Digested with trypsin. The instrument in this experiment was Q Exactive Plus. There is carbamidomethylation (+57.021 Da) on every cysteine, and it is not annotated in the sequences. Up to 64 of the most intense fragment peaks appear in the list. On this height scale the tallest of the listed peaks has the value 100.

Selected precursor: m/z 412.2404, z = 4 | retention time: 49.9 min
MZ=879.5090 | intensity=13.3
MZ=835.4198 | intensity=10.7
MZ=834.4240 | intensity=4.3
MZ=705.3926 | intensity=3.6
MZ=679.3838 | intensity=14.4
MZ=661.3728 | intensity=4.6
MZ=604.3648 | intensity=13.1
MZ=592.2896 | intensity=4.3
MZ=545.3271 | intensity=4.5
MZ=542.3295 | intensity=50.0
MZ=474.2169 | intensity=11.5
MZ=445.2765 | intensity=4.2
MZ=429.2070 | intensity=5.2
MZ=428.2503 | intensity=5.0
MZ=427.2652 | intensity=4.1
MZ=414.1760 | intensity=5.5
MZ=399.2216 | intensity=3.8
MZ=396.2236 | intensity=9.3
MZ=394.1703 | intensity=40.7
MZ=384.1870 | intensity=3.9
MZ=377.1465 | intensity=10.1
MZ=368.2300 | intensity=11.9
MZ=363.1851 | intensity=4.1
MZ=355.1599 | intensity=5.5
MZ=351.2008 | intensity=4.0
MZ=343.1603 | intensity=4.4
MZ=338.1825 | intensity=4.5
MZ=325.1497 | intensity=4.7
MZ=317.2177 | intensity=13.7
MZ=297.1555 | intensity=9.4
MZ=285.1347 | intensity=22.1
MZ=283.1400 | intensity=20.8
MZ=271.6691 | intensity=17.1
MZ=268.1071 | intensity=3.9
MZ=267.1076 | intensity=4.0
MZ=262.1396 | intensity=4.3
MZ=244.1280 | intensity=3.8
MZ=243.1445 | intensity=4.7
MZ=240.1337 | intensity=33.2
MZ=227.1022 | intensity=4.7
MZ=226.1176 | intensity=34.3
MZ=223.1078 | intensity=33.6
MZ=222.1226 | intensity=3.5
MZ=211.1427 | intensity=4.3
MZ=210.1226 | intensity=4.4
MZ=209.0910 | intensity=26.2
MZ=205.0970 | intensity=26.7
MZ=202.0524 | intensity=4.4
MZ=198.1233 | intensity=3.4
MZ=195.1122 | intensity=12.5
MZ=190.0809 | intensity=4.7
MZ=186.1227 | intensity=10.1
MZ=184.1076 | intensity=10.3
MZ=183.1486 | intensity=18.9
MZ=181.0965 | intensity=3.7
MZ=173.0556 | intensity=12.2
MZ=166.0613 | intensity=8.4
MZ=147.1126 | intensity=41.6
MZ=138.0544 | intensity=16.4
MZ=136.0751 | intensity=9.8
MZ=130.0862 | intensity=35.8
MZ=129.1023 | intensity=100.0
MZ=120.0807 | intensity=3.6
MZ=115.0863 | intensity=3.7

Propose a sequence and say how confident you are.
{"NKADKPLSIHPQGIK": 0.99}

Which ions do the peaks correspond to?
129.1023  y1-H2O
542.3295  y5
147.1126  y1
130.0862  y1-NH3
226.1176  b2-NH3
283.1400  int PQG
271.6691  y5 2+
679.3838  y6
317.2177  y3
879.5090  y8
297.1555  b3-NH3
396.2236  int PQGI
429.2070  b4
428.2503  y4-NH3
243.1445  b2
338.1825  int SIH
545.3271  y10 2+
445.2765  y4
427.2652  y4-H2O

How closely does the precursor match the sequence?
The calculated m/z equals 412.2401; accordingly, the error equals +0.8 ppm.

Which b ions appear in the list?
b2 and b4.

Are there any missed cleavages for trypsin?
1, located after K2.

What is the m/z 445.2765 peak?
At m/z 445.2765: y4, corresponding to the last 4 residues (QGIK), charge 1+.